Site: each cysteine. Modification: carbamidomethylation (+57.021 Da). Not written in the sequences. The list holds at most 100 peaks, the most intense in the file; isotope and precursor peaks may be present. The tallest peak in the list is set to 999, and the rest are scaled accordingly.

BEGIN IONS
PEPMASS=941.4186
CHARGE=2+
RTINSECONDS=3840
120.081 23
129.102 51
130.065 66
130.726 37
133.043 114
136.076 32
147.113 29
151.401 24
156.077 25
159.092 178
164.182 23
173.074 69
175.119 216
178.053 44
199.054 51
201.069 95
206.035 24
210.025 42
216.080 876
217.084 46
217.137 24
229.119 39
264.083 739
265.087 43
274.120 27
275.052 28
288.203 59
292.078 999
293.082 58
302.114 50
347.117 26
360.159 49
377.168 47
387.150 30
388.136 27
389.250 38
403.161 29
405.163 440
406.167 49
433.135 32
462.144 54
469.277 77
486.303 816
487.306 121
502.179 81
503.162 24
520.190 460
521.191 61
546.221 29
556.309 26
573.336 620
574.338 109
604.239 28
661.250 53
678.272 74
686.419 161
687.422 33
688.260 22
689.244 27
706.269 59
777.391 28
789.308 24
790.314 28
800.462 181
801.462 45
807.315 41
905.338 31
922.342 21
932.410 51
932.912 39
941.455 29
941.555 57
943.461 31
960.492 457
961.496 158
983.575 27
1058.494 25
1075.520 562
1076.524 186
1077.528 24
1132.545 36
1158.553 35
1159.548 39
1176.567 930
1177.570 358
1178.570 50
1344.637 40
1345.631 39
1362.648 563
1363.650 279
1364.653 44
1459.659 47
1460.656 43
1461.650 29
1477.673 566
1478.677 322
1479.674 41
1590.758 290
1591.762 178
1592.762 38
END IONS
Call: CMLDWTDCNLSPTLR (confidence 0.99)
PTMs: only the fixed ones | Chemical formula: C78H124N22O26S3 | Intensity explained: 85% | Backbone bonds with an ion: 13 of 14 | Neutral mass: 1880.823 Da | Order taken from the database: C1-M2
Labelled peaks: 175.119 y1; 288.203 y2; 389.250 y3; 486.303 y4; 573.336 y5; 686.419 y6; 800.462 y7; 960.492 y8; 1075.520 y9; 1176.567 y10; 1362.648 y11; 1477.673 y12; 1590.758 y13; 292.078 b2; 405.163 b3; 520.190 b4; 706.269 b5; 807.315 b6; 922.342 b7; 469.277 y4-NH3; 556.309 y5-NH3; 943.461 y8-NH3; 1058.494 y9-NH3; 1158.553 y10-H2O; 1159.548 y10-NH3; 1344.637 y11-H2O; 1459.659 y12-H2O; 387.150 b3-H2O; 502.179 b4-H2O; 688.260 b5-H2O; 789.308 b6-H2O; 133.043 a1; 264.083 a2; 377.168 a3; 678.272 a5; 932.410 p-H2O^2; 217.084 int TD; 229.119 int LD; 274.120 int DW-CO; 302.114 int DW; 360.159 int MLD; 403.161 int DWT; 159.092 Imm-W; 265.087 a2 isotope; 293.082 b2 isotope; 406.167 b3 isotope; 487.306 y4 isotope; 521.191 b4 isotope; 574.338 y5 isotope; 687.422 y6 isotope; 801.462 y7 isotope; 932.912 p-H2O^2 isotope; 961.496 y8 isotope; 1076.524 y9 isotope; 1077.528 y9 2nd isotope; 1177.570 y10 isotope; 1178.570 y10 2nd isotope; 1345.631 y11-H2O isotope; 1363.650 y11 isotope; 1364.653 y11 2nd isotope; 1460.656 y12-H2O isotope; 1461.650 y12-H2O 2nd isotope; 1478.677 y12 isotope; 1479.674 y12 2nd isotope; 1591.762 y13 isotope; 1592.762 y13 2nd isotope

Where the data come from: Origin (species): Homo sapiens. Experimental condition: material: oocyte (single cell); time: germinal vesicle stage; treatment: none (immature). Cleavage enzyme: trypsin. The spectra come from Q Exactive HF, and fragmentation was by HCD.